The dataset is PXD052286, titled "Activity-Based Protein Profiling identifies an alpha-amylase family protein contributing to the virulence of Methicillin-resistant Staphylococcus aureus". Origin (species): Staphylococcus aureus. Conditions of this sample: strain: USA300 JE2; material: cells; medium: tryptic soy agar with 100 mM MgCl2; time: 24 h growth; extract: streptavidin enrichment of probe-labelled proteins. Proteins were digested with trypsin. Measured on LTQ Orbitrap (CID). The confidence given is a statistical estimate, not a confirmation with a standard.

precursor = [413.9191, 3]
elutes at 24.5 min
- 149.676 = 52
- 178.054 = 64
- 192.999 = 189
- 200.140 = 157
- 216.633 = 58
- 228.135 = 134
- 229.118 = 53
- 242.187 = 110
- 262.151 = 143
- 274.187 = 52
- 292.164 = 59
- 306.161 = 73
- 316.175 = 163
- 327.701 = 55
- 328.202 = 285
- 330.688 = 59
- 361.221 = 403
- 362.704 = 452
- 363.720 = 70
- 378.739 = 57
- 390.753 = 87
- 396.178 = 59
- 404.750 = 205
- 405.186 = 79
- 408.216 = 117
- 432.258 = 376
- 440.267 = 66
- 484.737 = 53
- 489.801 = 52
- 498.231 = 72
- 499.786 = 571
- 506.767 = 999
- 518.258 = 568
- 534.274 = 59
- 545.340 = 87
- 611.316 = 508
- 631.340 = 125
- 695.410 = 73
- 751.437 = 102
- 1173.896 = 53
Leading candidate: IKPGLADLAVSR 0.99
Modifications: none
Error: +0.6 ppm
Bond coverage: 6 of 11
Protein match: Methionine--tRNA ligase (metG, P67578)
Protein's organism: Staphylococcus aureus
Peptide ends: one end was not made by the enzyme
Residues whose order the peaks leave open: I1-K2, P3-A6, S11-R12
Assigned peaks: y4^2 (216.633), b2 (242.187), y2 (262.151), y6^2 (330.688), y3 (361.221), b8^2 (404.750), y4 (432.258), b9^2 (440.267), b10^2 (489.801), y10^2 (499.786), y5 (545.340), b7 (695.410)